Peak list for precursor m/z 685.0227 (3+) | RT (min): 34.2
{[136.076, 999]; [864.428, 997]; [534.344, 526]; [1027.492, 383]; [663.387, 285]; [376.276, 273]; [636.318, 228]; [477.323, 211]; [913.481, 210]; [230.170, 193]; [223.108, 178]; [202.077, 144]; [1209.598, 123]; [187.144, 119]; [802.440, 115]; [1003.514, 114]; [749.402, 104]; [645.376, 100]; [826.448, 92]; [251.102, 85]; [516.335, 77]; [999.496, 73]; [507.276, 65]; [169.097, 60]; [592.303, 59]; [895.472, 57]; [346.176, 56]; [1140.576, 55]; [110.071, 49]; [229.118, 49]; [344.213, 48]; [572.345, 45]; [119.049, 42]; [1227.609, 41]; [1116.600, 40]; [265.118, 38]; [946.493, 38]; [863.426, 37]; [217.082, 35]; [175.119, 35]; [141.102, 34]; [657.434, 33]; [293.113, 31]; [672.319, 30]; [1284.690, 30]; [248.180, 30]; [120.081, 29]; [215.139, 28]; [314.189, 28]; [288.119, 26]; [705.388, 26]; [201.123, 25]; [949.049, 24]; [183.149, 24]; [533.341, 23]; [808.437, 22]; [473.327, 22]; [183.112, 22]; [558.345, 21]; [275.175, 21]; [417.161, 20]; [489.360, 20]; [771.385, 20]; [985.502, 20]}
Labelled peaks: 376.28 -> y1, 477.32 -> y2, 534.34 -> y3, 663.39 -> y4, 826.45 -> y5, 913.48 -> y6, 344.21 -> b1, 507.28 -> b2, 636.32 -> b3, 749.40 -> b4, 864.43 -> b5, 1027.49 -> b6, 1140.58 -> b7, 1227.61 -> b8, 516.34 -> y3-H2O, 645.38 -> y4-H2O, 808.44 -> y5-H2O, 895.47 -> y6-H2O, 1209.60 -> b8-H2O, 999.50 -> a6, 183.11 -> int. IS-H2O, 201.12 -> int. IS, 223.11 -> int. SY-CO, 229.12 -> int. LD, 251.10 -> int. SY, 265.12 -> int. YE-CO, 288.12 -> int. EGT, 293.11 -> int. YE, 136.08 -> imm(Y), 230.17 -> tag ion
Possible peptides:
#1 [TMT6plex]-NYELDYISYEGTK[TMT6plex] (confidence 0.99)
Mass error: +0.3 ppm | Order not fixed by the main ion series: none

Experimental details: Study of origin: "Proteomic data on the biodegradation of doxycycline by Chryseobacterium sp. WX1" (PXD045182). The sample is from Chryseobacterium sp. P567. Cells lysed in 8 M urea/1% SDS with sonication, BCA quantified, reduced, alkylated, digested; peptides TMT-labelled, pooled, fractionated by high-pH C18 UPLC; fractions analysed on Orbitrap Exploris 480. Sample conditions: strain: WX1; material: cells; time: 24 h; medium: doxycycline degradation medium. Digested with trypsin. These are HCD spectra acquired on Orbitrap Exploris 480.